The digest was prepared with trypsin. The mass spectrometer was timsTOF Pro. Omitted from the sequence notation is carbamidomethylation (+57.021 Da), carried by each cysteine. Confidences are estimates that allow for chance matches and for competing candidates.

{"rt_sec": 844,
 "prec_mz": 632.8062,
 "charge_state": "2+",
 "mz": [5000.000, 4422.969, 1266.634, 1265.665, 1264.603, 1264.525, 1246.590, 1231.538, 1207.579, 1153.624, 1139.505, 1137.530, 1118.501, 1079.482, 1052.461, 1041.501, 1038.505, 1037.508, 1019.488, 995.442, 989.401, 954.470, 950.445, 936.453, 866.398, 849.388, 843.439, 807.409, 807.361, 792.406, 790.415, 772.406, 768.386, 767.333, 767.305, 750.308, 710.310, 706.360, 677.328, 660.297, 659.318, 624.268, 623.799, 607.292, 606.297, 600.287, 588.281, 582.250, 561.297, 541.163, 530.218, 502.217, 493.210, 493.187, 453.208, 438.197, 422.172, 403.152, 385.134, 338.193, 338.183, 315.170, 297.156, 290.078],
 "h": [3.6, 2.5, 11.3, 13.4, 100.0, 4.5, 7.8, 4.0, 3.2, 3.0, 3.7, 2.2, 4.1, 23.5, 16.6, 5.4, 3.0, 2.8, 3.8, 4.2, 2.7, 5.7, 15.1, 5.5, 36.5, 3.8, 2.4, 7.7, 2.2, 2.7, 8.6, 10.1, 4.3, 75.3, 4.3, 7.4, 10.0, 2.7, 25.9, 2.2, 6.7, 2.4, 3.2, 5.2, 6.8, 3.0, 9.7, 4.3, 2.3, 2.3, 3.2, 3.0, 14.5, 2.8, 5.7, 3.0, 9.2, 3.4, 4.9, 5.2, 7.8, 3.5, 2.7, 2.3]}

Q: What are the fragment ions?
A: 297.156 [b(3)-H2O+]; 315.170 [b(3)+]; 422.172 [y(3)+]; 493.210 [y(4)+]; 588.281 [b(5)+]; 606.297 [y(5)+]; 623.799 [p-H2O++]; 659.318 [b(6)+]; 660.297 [y(6)-NH3+]; 677.328 [y(6)+]; 772.406 [b(7)+]; 790.415 [y(7)+]; 843.439 [b(8)+]; 950.445 [y(8)+]; 1079.482 [y(9)+]; 1118.501 [b(10)+]; 1207.579 [y(10)+]; 1264.603 [p+]

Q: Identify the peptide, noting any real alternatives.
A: GKECIAIACDK
Estimated probability: 0.99

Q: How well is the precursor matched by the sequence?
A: The computed m/z is 632.8048; the error is therefore +2.1 ppm.

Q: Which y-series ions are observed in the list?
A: y3, y4, y5, y6, y7, y8, y9 and y10.

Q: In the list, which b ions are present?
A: b3, b5, b6, b7, b8 and b10.

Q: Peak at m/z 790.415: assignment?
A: It is y(7)+ at m/z 790.415: the last 7 residues (IAIACDK), charge 1+.